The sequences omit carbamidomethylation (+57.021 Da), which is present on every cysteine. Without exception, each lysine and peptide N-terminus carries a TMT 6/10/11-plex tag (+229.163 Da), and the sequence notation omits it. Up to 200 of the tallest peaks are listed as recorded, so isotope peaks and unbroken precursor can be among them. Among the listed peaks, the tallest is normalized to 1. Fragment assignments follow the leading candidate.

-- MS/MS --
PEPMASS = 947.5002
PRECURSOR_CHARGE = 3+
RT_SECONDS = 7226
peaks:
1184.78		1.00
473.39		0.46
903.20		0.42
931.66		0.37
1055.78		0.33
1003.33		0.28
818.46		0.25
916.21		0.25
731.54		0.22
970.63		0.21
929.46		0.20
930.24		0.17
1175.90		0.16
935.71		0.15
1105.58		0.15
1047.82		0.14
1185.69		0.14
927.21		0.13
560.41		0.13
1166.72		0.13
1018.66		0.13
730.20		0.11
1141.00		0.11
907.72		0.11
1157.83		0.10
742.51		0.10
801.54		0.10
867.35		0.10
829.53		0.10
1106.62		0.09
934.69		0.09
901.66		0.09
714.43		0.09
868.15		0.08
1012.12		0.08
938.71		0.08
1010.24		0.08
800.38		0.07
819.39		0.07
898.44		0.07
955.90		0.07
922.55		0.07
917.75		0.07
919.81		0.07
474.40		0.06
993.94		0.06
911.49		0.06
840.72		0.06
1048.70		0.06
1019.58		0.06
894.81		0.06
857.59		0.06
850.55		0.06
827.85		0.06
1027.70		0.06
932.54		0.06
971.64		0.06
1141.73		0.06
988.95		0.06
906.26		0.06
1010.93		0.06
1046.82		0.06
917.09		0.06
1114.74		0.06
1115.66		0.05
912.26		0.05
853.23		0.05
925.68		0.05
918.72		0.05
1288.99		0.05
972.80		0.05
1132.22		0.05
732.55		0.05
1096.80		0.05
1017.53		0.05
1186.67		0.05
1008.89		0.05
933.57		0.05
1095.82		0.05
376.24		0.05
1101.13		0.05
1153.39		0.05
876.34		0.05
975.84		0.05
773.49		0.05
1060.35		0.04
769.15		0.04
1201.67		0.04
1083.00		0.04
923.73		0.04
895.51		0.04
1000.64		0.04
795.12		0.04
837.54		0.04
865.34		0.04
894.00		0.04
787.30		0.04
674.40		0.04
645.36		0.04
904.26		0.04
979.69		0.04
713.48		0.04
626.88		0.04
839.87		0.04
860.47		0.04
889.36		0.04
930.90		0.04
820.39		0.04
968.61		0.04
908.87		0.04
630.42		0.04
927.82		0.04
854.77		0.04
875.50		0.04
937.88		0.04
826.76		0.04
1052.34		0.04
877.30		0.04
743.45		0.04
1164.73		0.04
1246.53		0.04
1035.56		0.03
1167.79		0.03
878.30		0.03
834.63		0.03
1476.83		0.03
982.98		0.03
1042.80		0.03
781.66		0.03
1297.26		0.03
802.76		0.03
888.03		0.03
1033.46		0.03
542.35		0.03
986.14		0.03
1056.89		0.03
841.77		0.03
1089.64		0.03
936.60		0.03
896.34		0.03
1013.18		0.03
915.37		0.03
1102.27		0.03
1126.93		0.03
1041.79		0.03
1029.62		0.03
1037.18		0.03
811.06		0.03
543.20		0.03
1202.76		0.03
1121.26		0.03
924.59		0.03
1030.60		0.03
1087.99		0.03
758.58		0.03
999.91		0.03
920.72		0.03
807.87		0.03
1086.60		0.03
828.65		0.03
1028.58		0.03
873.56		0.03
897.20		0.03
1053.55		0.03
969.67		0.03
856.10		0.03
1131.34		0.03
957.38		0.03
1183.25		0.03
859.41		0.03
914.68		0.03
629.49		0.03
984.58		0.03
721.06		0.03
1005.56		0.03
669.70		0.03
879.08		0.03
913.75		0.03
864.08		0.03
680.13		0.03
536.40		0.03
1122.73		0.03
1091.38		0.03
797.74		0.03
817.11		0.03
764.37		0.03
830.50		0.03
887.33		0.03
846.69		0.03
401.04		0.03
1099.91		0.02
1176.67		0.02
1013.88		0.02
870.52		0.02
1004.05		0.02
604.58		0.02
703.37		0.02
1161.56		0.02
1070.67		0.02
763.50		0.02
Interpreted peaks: y2 +PK (473.39) | y3 +S (560.41) | y5 +GN (731.54) | y6 +S (818.46) | y7 +L (931.66) | y8 +S (1018.66) | y9 +A (1089.64) | y17 2+ (907.72) | b4 (629.49) | b5 +I (742.51) | b6 +D (857.59) | b7 +L (970.63) | b8 +G (1027.70) | b9 +S (1114.74) | b10 +S (1201.67) | b13 +SST (1476.83) | b19 2+ (1012.12) | b20 2+ +S (1055.78) | b22 2+ +GN (1141.00) | b23 2+ +S (1184.78) | y5-NH3 (714.43) | y6-NH3 (801.54) | y18-H2O 2+ (927.21) | b13-H2O 2+ (730.20) | b17-H2O 2+ (903.20) | b19-H2O 2+ (1003.33) | b23-H2O 2+ (1175.90) | a6 (829.53) | y2 isotope (474.40) | y5 isotope (732.55) | b5 isotope (743.45) | y6 isotope (819.39) | y7 isotope (932.54) | b7 isotope (971.64) | y8 isotope (1019.58) | b8 isotope (1028.58) | b10 isotope (1202.76)
First choice: AQSLIDLGSSSSTSSTASLSGNSPK
Reliability: high, 99%
Molecular formula: C112[13C]8H204N30[15N]2O46; Theoretical neutral mass: 2839.4817 Da; Bond coverage: 15 of 24; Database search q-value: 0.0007; Protein: Intersectin-2 (ITSN2, Q9NZM3); Position in protein: 208-232; Neutral mass: 2839.479 Da

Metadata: Sample species: Homo sapiens. Digestion: trypsin. MS2 spectra: CID, acquired on Orbitrap Fusion. Fragment masses are of low resolution, good to about 0.5 m/z.